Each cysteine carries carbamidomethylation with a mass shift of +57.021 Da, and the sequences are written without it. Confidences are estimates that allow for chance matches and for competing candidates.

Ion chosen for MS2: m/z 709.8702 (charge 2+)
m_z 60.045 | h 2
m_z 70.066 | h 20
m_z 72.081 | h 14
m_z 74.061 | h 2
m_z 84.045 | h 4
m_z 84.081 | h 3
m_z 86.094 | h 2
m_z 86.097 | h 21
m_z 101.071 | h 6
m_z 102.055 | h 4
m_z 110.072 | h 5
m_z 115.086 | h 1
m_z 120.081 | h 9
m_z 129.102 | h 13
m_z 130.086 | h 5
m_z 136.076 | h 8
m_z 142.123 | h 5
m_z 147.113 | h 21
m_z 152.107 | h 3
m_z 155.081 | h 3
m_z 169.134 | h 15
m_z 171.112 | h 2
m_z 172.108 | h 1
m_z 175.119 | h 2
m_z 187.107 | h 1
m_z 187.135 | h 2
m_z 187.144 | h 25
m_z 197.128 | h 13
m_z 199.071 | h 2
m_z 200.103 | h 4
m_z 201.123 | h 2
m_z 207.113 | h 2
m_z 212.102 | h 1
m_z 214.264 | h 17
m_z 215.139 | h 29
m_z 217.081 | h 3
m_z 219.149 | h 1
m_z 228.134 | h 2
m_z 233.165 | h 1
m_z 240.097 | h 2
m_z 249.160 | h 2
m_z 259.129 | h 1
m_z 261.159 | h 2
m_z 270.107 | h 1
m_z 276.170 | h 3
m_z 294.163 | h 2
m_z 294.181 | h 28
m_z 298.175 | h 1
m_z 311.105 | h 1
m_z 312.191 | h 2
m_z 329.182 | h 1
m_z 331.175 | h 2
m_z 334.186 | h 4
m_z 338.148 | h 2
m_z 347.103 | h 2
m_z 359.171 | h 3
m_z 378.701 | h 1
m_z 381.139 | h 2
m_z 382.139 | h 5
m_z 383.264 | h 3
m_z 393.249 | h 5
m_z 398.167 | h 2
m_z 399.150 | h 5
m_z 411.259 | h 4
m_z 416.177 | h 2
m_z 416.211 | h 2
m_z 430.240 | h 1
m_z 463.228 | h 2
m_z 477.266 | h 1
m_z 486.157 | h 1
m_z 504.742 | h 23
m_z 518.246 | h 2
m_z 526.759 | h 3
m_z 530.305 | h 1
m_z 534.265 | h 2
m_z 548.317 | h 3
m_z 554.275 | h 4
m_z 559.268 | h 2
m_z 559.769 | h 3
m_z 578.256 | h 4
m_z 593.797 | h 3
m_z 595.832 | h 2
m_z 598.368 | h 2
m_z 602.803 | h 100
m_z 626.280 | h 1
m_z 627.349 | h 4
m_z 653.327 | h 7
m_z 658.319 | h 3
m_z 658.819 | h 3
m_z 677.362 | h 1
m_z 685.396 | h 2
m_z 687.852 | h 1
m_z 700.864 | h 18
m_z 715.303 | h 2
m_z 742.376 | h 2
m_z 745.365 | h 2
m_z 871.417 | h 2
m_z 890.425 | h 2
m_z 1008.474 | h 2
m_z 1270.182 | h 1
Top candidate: LTPVHEDAYVFK (99%)
Formula: C67H99N15O19; Monoisotopic mass: 1417.7242 Da; Backbone bonds with an ion: 10 of 11; Taxon: Cryptococcus neoformans; Order taken from the database: A8-Y9
Peak annotations: imm(P) at 70.066; imm(V) at 72.081; imm(T) at 74.061; imm(E-18) at 84.045; imm(K-17) at 84.081; imm(L/I) at 86.097; imm(E) at 102.055; imm(H) at 110.072; imm(F) at 120.081; y1-18 at 129.102; y1-17 at 130.086; imm(Y) at 136.076; y1 at 147.113; a2 at 187.144; b2-18 at 197.128; b2 at 215.139; y2-18 at 276.170; y2 at 294.181; internal TPV at 298.175; b3 at 312.191; internal PVH at 334.186; a4 at 383.264; y3 at 393.249; b4 at 411.259; internal PVHE at 463.228; y8^2 at 504.742; b5-18 at 530.305; b5 at 548.317; y9^2 at 554.275; internal PVHED at 578.256; y10-18^2 at 593.797; y10^2 at 602.803; y5 at 627.349; y11^2 at 653.327; b6 at 677.362; precursor-18^2 at 700.864; y6 at 742.376; y7 at 871.417; y8 at 1008.474

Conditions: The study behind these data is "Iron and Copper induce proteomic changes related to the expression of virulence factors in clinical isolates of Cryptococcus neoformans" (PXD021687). The sample material stems from Cryptococcus neoformans VNI. Conditions of this sample: strain: clinical isolate 2807 (VNI); material: cytoplasmic protein extract of yeast cells; medium: minimal medium. Proteolysis: trypsin. The instrument used was Q Exactive HF.